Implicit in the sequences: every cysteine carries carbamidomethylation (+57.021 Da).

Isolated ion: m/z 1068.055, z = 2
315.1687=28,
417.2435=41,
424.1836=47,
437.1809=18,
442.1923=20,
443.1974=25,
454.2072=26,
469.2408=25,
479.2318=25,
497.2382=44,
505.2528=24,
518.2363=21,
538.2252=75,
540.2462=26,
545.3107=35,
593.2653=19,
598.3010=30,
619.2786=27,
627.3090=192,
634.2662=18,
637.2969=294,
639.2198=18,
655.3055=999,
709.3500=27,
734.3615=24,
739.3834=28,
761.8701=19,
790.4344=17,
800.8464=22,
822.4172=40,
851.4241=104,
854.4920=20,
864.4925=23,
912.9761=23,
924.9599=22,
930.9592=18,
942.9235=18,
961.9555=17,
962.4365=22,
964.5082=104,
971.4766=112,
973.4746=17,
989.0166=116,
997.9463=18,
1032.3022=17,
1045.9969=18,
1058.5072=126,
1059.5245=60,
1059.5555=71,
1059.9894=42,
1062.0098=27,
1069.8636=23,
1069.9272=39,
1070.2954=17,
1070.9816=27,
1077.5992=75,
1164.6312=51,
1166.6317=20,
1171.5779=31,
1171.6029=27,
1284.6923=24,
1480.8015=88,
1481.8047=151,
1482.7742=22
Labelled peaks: y4+ at 417.2435, y5+ at 545.3107, y9+ at 971.4766, y10+ at 1058.5072, y11+ at 1171.6029, y12+ at 1284.6923, y14+ at 1480.8015, y15++ at 790.4344, y20++ at 989.0166, b5+ at 442.1923, b8+ at 655.3055, b10+ at 851.4241, b11+ at 964.5082, b12+ at 1077.5992, b13+ at 1164.6312, b5-H2O+ at 424.1836, b7-H2O+ at 538.2252, b8-H2O+ at 637.2969, a8+ at 627.3090, p-NH3++ at 1059.5245, int(PGEGGV) at 497.2382, y14+ M+1 at 1481.8047
Sequence: TGPGEGGVPVILSPAEEQAAQK (90%)
Calculated mass: 2134.0906 Da; Matched intensity: 73%; Cleavages seen: 10 of 21; Measured neutral mass: 2134.095 Da; Stretches of unproven order: T1-G2, P3-E5, P9-V10, P14-E17, A19-K22

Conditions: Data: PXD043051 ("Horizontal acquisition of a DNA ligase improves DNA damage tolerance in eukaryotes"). Species of origin: Adineta vaga. Conditions of this sample: material: whole animal soluble protein extract. Proteins were proteolysed with trypsin. MS used: timsTOF Pro.